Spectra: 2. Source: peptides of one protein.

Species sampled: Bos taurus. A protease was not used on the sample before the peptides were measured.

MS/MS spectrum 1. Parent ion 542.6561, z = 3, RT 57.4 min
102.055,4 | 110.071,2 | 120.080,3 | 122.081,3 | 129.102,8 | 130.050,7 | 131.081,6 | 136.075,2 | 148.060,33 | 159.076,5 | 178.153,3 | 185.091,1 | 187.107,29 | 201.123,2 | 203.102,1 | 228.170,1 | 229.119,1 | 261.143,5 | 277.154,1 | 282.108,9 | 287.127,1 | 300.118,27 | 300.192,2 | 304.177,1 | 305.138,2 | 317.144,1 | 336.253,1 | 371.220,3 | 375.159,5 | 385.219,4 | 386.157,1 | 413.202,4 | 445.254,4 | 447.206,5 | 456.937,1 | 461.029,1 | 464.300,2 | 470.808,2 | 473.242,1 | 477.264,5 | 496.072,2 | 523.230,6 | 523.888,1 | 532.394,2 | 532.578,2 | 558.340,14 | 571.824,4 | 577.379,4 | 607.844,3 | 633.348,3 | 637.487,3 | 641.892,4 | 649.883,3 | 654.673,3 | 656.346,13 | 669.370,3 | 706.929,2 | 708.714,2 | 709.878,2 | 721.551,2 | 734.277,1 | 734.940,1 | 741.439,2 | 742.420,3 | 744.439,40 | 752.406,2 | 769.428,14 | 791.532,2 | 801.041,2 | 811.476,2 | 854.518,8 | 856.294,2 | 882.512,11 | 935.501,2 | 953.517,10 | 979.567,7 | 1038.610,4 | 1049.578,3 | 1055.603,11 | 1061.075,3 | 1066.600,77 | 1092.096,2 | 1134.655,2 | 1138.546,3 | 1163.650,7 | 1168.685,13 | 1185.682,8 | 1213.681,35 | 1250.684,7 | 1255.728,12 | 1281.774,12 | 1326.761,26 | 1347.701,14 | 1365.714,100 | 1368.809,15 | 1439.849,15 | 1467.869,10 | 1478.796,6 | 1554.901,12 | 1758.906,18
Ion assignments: 744.439 [y7] | 1213.681 [b11] | 187.107 [y2] | 1326.761 [b12] | 1439.849 [b13] | 769.428 [b7] | 558.340 [PPHLL internal] | 656.346 [b6] | 1554.901 [y14] | 882.512 [b8] | 1467.869 [y13] | 1185.682 [a11] | 854.518 [a8] | 979.567 [b9] | 131.081 [a2] | 159.076 [b2] | 385.219 [b7^2] | 445.254 [IPPH internal] | 110.071 [imm H] | 752.406 [b7-17] | 300.192 [y3] | 741.439 [a7]
Best match: ASNNIRIIPPHLLPA
Est. probability: 0.99

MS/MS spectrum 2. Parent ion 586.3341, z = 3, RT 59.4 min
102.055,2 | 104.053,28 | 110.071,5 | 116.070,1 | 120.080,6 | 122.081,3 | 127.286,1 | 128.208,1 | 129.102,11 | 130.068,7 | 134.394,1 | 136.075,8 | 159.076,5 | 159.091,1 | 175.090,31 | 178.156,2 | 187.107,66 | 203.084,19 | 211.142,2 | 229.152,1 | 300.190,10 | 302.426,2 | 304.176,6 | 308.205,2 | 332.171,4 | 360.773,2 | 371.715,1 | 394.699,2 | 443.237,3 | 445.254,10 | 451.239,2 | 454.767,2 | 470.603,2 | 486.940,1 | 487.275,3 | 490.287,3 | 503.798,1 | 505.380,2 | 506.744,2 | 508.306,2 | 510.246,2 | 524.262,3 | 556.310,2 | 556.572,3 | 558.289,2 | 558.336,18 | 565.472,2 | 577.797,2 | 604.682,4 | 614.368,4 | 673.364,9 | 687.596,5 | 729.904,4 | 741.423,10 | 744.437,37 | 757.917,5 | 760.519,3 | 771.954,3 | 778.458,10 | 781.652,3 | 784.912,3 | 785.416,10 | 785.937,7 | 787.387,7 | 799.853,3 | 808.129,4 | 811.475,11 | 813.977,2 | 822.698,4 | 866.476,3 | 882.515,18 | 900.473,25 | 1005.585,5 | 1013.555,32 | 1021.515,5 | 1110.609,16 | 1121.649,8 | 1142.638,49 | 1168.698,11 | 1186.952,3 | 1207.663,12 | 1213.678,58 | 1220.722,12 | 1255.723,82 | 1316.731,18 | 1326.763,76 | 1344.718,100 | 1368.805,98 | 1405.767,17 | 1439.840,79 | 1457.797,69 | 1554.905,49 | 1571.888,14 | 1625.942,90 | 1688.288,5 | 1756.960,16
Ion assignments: 1344.718 [b12] | 1625.942 [y15] | 1457.797 [b13] | 187.107 [y2] | 1554.905 [y14] | 744.437 [y7] | 1013.555 [b9] | 175.090 [a2] | 104.053 [imm M] | 900.473 [b8] | 203.084 [b2] | 558.336 [PPHLL internal] | 1316.731 [a12] | 1110.609 [b10] | 1207.663 [b11] | 445.254 [IPPH internal] | 300.190 [y3] | 785.937 [b14^2] | 787.387 [b7] | 110.071 [imm H] | 159.076 [AS internal] | 332.171 [PPH internal] | 211.142 [IP internal]
Best match: MASNNIRIIPPHLLPA
Est. probability: 0.99

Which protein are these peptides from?
CD180 antigen (CD180, F1MFI2).

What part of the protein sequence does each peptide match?
MASNNIRIIPPHLLPA (550-565), ASNNIRIIPPHLLPA (551-565).

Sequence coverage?
16/661 residues (2%).